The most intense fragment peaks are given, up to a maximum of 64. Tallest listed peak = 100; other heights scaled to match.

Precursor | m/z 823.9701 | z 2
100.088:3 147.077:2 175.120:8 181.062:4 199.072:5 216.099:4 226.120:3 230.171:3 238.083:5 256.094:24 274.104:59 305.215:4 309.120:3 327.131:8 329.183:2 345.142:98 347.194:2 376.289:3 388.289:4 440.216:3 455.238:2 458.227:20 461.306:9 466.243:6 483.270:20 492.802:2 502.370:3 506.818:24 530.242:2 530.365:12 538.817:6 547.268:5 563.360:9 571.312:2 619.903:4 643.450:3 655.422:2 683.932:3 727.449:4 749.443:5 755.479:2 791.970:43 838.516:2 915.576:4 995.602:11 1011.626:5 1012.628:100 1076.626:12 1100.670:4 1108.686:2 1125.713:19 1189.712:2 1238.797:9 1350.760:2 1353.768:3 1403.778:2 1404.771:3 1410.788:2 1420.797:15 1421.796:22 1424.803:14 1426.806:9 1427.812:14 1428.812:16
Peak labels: {"175.12": "y1", "547.27": "y4", "1076.63": "y6", "538.82": "y6++", "1189.71": "y7", "274.10": "b3", "345.14": "b4", "458.23": "b5", "571.31": "b6", "1100.67": "b8", "483.27": "y4-CH4SO", "530.24": "y4-NH3", "915.58": "y5-CH4SO", "1012.63": "y6-CH4SO", "506.82": "y6-CH4SO++", "1125.71": "y7-CH4SO", "1238.80": "y8-CH4SO", "199.07": "b2-H2O", "256.09": "b3-H2O", "327.13": "b4-H2O", "440.22": "b5-H2O", "791.97": "parent-CH4SO++", "216.10": "internal SGA", "329.18": "internal SGAL", "643.45": "internal LPK[TMTpro]", "755.48": "internal PK[TMTpro]PQ", "305.22": "cleaved tag"}
Possible peptides:
* [Acetyl]-SSGALLPK[TMTpro]PQM[Oxidation]R 0.99
Mods: acetylation on the N-terminus, a TMTpro tag on K8 and oxidation on M11
Share of listed intensity explained: 69%
Source protein: Cytochrome c oxidase subunit 6C (Cox6c, Q9CPQ1)
Taxon: Mus musculus
Residues whose order the peaks leave open: S1-G3, P7-K8, P9-M11

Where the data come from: Taxonomy: Mus musculus. Sample conditions: run type: fraction series; material: liver; fraction: 48. Digestion: trypsin. Precursors were fragmented using HCD; instrument: Orbitrap Exploris 480.